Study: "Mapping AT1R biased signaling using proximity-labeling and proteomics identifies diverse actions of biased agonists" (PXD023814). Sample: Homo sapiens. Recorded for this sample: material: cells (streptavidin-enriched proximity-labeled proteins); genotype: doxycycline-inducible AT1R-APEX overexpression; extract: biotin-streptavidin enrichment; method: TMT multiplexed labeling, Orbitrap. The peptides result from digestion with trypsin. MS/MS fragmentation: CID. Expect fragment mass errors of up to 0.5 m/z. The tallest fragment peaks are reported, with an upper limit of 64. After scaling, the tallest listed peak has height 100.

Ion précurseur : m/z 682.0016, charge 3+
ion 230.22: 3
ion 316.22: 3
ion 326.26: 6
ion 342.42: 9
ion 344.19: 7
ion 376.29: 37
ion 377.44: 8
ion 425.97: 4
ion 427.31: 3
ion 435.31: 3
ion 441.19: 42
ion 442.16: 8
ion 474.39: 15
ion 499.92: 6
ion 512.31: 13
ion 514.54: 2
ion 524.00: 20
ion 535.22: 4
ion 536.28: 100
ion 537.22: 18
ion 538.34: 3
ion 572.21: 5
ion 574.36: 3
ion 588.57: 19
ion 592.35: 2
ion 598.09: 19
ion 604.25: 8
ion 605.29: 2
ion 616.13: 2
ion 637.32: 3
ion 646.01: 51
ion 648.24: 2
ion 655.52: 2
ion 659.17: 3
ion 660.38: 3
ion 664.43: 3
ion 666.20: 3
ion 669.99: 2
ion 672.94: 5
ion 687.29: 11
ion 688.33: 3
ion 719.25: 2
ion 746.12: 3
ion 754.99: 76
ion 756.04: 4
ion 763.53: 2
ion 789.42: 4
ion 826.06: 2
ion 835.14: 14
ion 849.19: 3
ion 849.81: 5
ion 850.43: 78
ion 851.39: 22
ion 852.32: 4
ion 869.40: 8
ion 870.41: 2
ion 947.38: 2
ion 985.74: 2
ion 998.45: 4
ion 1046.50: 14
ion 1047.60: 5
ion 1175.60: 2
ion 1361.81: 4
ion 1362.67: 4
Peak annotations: 536.28 y2, 850.43 b5, 754.99 b11^2, 646.01 b9^2, 441.19 b2, 376.29 y1, 524.00 b7^2, 598.09 y8^2, 588.57 b8^2, 537.22 y2 iso1, 474.39 b6^2, 835.14 b12^2, 1046.50 b7, 687.29 b4, 342.42 y3^2, 442.16 b2 iso1, 377.44 y1 iso1, 869.40 y5, 344.19 b1, 499.92 y6^2, 1047.60 b7 iso1, 572.21 b3, 998.45 y6, 688.33 b4 iso1, 316.22 a1, 435.31 y5^2, 947.38 b6, 1175.60 b8, 870.41 y5 iso1
Best candidate: (+229.16)-NPMDYPVEDAFC(+57.02)K(+229.16) (confidence 99%)
Chemical formula: C85[13C]8H140N18[15N]2O27S2 | Calculated mass: 2042.9847 Da | Explained intensity: 81% | Backbone bonds with an ion: 12 of 12 | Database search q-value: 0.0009 | Neutral mass: 2042.983 Da | Order not fixed by the main ion series: none